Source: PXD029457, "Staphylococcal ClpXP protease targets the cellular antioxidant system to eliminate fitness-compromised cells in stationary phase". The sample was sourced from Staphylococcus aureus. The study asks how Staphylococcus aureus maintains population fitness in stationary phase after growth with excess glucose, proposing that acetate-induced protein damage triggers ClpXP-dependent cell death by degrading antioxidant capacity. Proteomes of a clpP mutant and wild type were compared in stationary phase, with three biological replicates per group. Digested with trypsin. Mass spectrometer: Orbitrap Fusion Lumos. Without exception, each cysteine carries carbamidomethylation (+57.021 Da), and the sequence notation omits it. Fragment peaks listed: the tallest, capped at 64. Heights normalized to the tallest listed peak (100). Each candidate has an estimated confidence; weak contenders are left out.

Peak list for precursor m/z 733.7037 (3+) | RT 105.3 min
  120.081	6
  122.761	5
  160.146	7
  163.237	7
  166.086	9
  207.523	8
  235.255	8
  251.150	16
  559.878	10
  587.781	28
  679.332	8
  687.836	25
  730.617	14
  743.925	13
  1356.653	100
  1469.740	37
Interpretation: LHLNDLHDSEISLISTSGTF
Match confidence: 0.90
Precursor error: +1.7 ppm
Share of listed intensity explained: 74%
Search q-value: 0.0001
Protein match: UPF0355 protein SAV0387 (SAV0387, Q99WJ2)
Location: 38-57
Taxon: Staphylococcus aureus
Neutral mass: 2198.089 Da
Termini: one end was not made by the enzyme
Order not fixed by the main ion series: L1-H2, L3-H7, D8-E10, I11-S12, L13-T19
Labelled peaks: 166.086 -> y1, 1356.653 -> y13, 251.150 -> b2, 587.781 -> b10++, 687.836 -> b12++, 1469.740 -> b13-H2O, 120.081 -> Imm-F